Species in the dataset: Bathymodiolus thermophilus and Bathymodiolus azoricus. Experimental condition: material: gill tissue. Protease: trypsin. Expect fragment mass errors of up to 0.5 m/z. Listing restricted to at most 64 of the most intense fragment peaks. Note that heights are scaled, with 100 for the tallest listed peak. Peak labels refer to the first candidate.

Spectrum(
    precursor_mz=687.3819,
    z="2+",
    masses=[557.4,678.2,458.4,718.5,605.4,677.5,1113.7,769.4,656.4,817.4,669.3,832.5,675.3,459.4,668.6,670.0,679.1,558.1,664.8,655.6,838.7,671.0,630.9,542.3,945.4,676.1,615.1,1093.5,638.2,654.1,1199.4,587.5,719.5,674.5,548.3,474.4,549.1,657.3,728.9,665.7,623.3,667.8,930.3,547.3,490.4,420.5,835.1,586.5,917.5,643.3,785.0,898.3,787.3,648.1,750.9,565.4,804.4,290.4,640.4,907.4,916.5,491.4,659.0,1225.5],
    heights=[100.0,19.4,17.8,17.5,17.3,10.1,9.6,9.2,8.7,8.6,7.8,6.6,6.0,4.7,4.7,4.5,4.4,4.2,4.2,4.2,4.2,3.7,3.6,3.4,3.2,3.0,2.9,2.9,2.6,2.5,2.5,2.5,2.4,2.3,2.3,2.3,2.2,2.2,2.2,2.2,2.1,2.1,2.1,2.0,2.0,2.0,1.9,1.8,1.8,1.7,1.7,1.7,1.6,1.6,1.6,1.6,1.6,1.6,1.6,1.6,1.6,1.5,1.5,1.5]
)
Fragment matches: {"b5+": 542.3, "y11++": 557.4, "y6+": 605.4, "y12++": 630.9, "b6+": 656.4, "b6+ isotope": 657.3, "prec-H2O++": 678.2, "y7+": 718.5, "y7+ isotope": 719.5, "b7+": 769.4, "y8+": 832.5, "y11+": 1113.7}
Matches:
1. IFPAININASGTR | almost certain, 99%
Mass error: +2.1 ppm
Measured neutral mass: 1372.749 Da